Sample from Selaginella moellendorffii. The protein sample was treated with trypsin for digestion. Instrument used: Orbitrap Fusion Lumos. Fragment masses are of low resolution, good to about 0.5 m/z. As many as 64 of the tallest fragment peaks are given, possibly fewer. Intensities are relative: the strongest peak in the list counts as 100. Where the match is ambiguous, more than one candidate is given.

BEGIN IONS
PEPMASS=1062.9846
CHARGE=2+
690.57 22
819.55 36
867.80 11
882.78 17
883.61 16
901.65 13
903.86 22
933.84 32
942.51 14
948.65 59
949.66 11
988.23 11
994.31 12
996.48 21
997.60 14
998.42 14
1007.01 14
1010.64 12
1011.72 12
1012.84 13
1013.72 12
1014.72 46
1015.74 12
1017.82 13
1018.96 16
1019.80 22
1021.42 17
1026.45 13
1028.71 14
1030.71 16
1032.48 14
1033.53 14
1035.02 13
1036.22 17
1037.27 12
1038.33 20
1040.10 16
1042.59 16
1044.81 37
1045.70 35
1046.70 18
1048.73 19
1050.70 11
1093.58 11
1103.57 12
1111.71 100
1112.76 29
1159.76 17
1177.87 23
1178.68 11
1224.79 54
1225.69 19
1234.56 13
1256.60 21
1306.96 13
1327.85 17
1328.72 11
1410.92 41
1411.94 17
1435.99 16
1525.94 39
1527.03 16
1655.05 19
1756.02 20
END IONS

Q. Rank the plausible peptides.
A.
1. LQQTEDWLYEEGEDEIK	0.99

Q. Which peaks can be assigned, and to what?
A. y9 = 1111.71, y8 = 948.65, y10 = 1224.79, b8 = 1014.72, y11 = 1410.92, y12 = 1525.94, y7 = 819.55, y9+i = 1112.76, b9 = 1177.87, y6 = 690.57, y14 = 1756.02, y10+i = 1225.69, y13 = 1655.05, y11+i = 1411.94, b9-H2O = 1159.76, b11 = 1435.99, y12+i = 1527.03, b7 = 901.65, b10 = 1306.96, b8+i = 1015.74, y8+i = 949.66, b9+i = 1178.68

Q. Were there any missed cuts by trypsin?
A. Missed sites: 0.

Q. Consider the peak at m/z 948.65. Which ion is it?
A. The ion observed at m/z 948.65 is y8. It represents the last 8 residues (EEGEDEIK), charge 1+.